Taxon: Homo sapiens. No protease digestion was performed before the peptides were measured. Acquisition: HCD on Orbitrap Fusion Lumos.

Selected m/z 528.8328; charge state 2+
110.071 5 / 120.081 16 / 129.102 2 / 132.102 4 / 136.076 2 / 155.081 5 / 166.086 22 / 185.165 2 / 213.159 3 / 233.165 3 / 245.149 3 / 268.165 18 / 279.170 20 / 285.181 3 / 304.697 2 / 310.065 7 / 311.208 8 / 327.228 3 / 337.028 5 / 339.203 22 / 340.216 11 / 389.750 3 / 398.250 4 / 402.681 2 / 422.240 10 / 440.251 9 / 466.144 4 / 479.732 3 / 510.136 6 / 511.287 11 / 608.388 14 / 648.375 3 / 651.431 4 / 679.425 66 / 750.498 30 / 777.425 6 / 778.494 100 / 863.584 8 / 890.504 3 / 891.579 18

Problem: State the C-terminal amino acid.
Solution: Phenylalanine (F).

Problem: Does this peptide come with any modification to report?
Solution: Modifications to report: none.

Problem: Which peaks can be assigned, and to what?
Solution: {"immonium F": 120.081, "y1": 166.086, "int VL-CO": 185.165, "int VL": 213.159, "y2": 279.170, "b5²⁺": 304.697, "int QIP": 339.203, "b6²⁺": 340.216, "b7²⁺": 389.750, "b3": 398.250, "b5": 608.388, "a6": 651.431, "b6": 679.425, "a7": 750.498, "b7": 778.494, "a8": 863.584, "b8": 891.579}

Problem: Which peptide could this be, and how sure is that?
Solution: RQIPLAVLF
Confidence: very strong, 99%

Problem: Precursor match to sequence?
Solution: The calculated m/z comes out at 528.8319, for an error of +1.8 ppm.